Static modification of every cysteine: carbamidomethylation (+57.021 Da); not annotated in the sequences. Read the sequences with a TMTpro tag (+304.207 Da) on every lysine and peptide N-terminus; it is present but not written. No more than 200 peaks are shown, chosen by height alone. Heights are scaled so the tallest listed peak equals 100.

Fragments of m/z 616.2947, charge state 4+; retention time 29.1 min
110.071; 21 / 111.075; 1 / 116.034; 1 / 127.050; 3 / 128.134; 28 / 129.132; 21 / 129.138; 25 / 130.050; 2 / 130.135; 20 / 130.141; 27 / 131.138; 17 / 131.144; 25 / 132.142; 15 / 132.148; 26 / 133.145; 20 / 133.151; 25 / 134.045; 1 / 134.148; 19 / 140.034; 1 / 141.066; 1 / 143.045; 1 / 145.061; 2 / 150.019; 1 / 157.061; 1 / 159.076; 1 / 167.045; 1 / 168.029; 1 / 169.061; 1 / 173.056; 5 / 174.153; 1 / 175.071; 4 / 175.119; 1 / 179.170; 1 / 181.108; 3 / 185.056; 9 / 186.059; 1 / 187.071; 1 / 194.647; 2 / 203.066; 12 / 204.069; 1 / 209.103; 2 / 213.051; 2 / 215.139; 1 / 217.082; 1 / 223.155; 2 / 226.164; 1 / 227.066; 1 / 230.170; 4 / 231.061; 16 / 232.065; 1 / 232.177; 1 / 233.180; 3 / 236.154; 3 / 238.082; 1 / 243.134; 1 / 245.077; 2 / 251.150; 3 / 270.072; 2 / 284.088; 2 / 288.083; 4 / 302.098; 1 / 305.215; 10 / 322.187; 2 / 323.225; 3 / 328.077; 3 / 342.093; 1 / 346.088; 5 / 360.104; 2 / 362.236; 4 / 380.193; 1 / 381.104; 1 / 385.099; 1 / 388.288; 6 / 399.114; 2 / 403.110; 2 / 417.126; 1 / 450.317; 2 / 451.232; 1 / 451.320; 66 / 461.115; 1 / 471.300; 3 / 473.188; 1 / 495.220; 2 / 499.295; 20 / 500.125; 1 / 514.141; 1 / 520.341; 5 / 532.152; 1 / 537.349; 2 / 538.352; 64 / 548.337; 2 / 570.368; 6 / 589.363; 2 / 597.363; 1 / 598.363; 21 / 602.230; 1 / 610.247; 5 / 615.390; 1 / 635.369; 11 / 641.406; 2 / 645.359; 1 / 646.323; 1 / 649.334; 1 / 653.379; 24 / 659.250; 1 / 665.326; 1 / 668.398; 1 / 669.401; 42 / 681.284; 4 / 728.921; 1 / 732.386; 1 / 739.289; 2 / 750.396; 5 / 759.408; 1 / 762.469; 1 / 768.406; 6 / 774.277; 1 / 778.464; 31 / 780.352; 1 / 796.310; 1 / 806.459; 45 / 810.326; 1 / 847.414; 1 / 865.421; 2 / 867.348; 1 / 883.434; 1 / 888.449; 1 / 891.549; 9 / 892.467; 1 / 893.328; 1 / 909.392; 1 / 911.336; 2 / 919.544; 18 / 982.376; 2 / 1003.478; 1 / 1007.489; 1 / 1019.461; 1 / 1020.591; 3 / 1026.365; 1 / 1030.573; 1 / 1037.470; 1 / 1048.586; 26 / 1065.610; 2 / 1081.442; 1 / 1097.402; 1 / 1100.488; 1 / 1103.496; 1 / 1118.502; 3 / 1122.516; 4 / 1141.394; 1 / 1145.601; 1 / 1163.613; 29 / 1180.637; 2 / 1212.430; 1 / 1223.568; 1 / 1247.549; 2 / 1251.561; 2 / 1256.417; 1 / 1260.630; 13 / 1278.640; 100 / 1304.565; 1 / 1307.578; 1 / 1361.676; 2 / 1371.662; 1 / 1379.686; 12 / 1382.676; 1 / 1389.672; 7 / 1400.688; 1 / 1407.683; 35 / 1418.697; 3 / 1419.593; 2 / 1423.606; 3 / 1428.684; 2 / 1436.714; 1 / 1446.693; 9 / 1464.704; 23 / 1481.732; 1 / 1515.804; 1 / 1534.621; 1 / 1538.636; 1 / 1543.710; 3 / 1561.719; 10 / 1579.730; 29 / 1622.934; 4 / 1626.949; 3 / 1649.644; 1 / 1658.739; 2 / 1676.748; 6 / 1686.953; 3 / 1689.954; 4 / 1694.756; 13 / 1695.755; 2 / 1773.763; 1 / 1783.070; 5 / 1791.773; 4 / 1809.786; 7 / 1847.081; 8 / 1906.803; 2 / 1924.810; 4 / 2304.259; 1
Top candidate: GHVAHLEDDEGDDDDSK (confidence 0.99)
Modified residues: only the fixed ones | Molecular formula: C89[13C]14H158N24[15N]4O41 | Calculated mass: 2461.1490 Da | Precursor mass error: +0.3 ppm | Share of listed intensity explained: 87% | Bond coverage: 16 of 16 | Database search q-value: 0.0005 | Precursor neutral mass: 2461.150 Da | Order not fixed by the main ion series: none
Peak identities: immonium H = 110.071; immonium H iso1 = 111.075; reporter ion = 128.134; reporter ion = 129.132; reporter ion = 129.138; reporter ion = 130.135; reporter ion = 130.141; reporter ion = 131.138; reporter ion = 131.144; reporter ion = 132.142; reporter ion = 132.148; reporter ion = 133.145; reporter ion = 133.151; reporter ion = 134.148; int GD-CO = 145.061; int EG-CO = 159.076; int EG-H2O = 169.061; int GD = 173.056; int DS-CO = 175.071; int AH-CO = 181.108; int DS-H2O = 185.056; int DS-H2O iso1 = 186.059; int EG = 187.071; int DS = 203.066; int DS iso1 = 204.069; int AH = 209.103; int LE-CO = 215.139; int ED-CO = 217.082; int HL-CO = 223.155; y1++ = 226.164; int ED-H2O = 227.066; int DD = 231.061; int DD iso1 = 232.065; int LE = 243.134; int ED = 245.077; int HL = 251.150; int DEG-H2O = 284.088; int GDD = 288.083; int DEG = 302.098; cleaved tag = 305.215; int AHL = 322.187; int EDD-H2O = 342.093; int DDD = 346.088; int EDD = 360.104; b1+ = 362.236; int HLE = 380.193; int GDDD = 403.110; int DDEG = 417.126; int AHLE = 451.232; y1+ = 451.320; int DDDD = 461.115; a2+ = 471.300; int LEDD = 473.188; int HLED = 495.220; b2+ = 499.295; y2-H2O+ = 520.341; y2+ = 538.352; a3+ = 570.368; b3+ = 598.363; y3-H2O+ = 635.369; a4+ = 641.406; y3+ = 653.379; b4+ = 669.401; y4-H2O+ = 750.396; y4+ = 768.406; a5+ = 778.464; b5+ = 806.459; y5-H2O+ = 865.421; y5+ = 883.434; a6+ = 891.549; b6+ = 919.544; a7+ = 1020.591; b7-H2O+ = 1030.573; y7-H2O+ = 1037.470; b7+ = 1048.586; b8-H2O+ = 1145.601; b8+ = 1163.613; b9-H2O+ = 1260.630; b9+ = 1278.640; a10+ = 1379.686; b10-H2O+ = 1389.672; b10+ = 1407.683; a11+ = 1436.714; b11-H2O+ = 1446.693; b11+ = 1464.704; b12-H2O+ = 1561.719; b12+ = 1579.730; b13-H2O+ = 1676.748; b13+ = 1694.756; b13+ iso1 = 1695.755; b14-H2O+ = 1791.773; b14+ = 1809.786; b15-H2O+ = 1906.803; b15+ = 1924.810

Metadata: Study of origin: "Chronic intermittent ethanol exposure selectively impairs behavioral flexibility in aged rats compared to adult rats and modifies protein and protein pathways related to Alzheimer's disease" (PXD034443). Sample species: Rattus norvegicus. Conditions of this sample: material: hippocampus; time: aged (70 weeks old at start); tmt mix: ethanol gavage and water gavage rats; fraction: 5. Digested with trypsin. Spectrometer: Q Exactive HF.